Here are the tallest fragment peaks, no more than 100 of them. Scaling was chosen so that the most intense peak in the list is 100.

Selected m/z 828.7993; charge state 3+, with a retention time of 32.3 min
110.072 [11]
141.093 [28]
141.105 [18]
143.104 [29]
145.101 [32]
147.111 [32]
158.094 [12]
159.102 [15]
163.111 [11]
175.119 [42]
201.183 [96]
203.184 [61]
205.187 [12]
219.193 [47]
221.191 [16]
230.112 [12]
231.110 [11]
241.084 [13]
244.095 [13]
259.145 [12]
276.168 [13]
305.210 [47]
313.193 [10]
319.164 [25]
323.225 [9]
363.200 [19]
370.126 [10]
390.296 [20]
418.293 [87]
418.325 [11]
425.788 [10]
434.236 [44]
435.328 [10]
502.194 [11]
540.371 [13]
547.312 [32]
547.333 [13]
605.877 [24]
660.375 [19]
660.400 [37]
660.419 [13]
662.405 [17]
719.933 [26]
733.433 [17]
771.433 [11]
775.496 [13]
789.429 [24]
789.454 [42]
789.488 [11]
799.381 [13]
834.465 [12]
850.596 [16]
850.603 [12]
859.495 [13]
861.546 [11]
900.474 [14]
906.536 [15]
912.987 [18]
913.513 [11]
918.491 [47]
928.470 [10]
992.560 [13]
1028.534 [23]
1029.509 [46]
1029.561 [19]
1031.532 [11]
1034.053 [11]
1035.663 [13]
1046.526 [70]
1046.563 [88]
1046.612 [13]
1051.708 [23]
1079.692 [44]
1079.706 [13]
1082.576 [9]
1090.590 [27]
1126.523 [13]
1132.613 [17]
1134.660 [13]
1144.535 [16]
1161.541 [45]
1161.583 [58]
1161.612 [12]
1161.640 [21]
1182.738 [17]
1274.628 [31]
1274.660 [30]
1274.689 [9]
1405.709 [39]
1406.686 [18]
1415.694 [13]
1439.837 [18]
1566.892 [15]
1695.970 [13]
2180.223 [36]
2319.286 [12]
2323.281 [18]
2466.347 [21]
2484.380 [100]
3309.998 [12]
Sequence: (+304.21)-LK(+304.21)TQMLDQEELLASTR, probability 99%
Modified residues: an iTRAQ 8-plex tag on the N-terminus and an iTRAQ 8-plex tag on K2; Precursor mass error: -4.8 ppm; Share of listed intensity explained: 38%; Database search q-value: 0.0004; From protein: Kinesin-1 heavy chain (Kif5b, Q61768); Residues: 449-464
Ions assigned:
- y1+, 175.119
- y2+, 276.168
- y3+, 363.200
- y4+, 434.236
- y5+, 547.312
- y6+, 660.400
- y7+, 789.454
- y8+, 918.491
- y9+, 1046.563
- y10+, 1161.583
- y11+, 1274.660
- y12+, 1405.709
- y15++, 1034.053
- b1+, 418.293
- b2+, 850.596
- b4+, 1079.706
- b5++, 605.877
- b6++, 662.405
- b7++, 719.933
- b8+, 1566.892
- b9+, 1695.970
- b10++, 912.987
- y1-NH3+, 158.094
- y2-NH3+, 259.145
- y7-H2O+, 771.433
- y8-H2O+, 900.474
- y9-H2O+, 1028.534
- y9-NH3+, 1029.509
- y10-NH3+, 1144.535
- a1+, 390.296
- a4+, 1051.708

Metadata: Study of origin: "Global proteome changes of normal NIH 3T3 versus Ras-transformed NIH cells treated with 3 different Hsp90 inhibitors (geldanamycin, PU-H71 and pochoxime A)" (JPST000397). The material is from Mus musculus. Conditions of this sample: material: cultured fibroblast cells; time: 24 h treatment; medium: DMEM with 10% fetal bovine serum; mixed in run: normal NIH-3T3 and Ras-transformed NIH-3T3 cells treated with vehicle (DMSO), geldanamycin, PU-H71 or pochoxime A. The proteins were cleaved with trypsin. The experiment used TripleTOF 5600 as its mass spectrometer.